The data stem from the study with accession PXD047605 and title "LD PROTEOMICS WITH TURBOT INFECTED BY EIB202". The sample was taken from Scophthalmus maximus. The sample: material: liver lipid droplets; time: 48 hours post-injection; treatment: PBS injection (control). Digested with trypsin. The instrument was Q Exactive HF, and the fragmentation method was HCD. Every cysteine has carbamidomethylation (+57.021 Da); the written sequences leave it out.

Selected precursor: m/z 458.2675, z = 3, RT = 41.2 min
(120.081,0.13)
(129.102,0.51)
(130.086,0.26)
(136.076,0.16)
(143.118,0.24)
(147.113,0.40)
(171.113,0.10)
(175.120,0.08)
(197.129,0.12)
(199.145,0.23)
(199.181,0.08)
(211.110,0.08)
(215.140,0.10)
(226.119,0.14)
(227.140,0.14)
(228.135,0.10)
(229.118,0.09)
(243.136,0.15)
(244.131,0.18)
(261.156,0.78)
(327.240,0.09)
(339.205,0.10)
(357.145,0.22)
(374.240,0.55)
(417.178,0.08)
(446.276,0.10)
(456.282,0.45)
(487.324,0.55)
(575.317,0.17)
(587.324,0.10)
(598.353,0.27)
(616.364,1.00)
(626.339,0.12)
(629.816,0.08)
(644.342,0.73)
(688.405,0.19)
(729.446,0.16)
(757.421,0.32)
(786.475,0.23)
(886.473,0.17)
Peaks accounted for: 129.102 = y1-H2O+, 130.086 = y1-NH3+, 143.118 = internal-GL-CO, 147.113 = y1+, 171.113 = internal-GL, 199.145 = internal-VV, 211.110 = internal-VE-H2O, 215.140 = internal-LE-CO, 228.135 = internal-LN, 229.118 = internal-VE, 243.136 = internal-LE, 244.131 = y2-NH3+, 261.156 = y2+, 327.240 = b3+, 374.240 = y3+, 417.178 = internal-VEMG, 456.282 = b4+, 487.324 = y4+, 587.324 = b5+, 598.353 = y5-H2O+, 616.364 = y5+, 626.339 = b6-H2O+, 644.342 = b6+, 729.446 = y6+, 757.421 = b7+, 786.475 = y7+, 886.473 = b8+
Call: KVVEMGLEILNK 99%
PTMs: none | Formula: C61H109N15O18S | Theoretical neutral mass: 1371.7796 Da | Error: +0.8 ppm | Bonds covered: 9 of 11 | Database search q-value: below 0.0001 | Order not fixed by the main ion series: K1-V3